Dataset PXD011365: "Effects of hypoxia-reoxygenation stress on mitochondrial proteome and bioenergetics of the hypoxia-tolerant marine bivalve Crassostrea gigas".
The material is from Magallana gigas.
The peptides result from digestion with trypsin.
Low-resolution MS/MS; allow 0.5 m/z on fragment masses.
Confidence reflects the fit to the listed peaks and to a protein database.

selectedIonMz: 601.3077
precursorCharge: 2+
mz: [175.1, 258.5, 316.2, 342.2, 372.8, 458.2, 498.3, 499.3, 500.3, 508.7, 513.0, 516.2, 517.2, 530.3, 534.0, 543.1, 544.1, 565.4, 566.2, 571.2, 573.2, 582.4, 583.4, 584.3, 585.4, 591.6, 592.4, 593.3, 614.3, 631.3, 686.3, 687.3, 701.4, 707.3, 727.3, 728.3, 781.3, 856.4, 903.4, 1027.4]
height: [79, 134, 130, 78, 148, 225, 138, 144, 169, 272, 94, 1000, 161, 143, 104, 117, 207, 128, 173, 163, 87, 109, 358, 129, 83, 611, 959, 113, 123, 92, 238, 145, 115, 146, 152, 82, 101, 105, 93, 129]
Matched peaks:
y1 175.1
y4 516.2
y5 631.3
y5²⁺ 316.2
y6²⁺ 372.8
y8²⁺ 530.3
b4 458.2
b5 571.2
b6 686.3
b9 1027.4
y4-H2O 498.3
y4-NH3 499.3
y5-NH3 614.3
y6-NH3 727.3
y7-NH3 856.4
precursor-H2O²⁺ 592.4
y4 M+1 517.2
y6-NH3 M+1 728.3
Call: AAWEIDQGRR - firm, 99%
Calculated monoisotopic mass: 1200.6000 Da | Share of listed intensity explained: 54% | Backbone bonds with an ion: 5 of 9 | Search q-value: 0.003 | Measured neutral mass: 1200.601 Da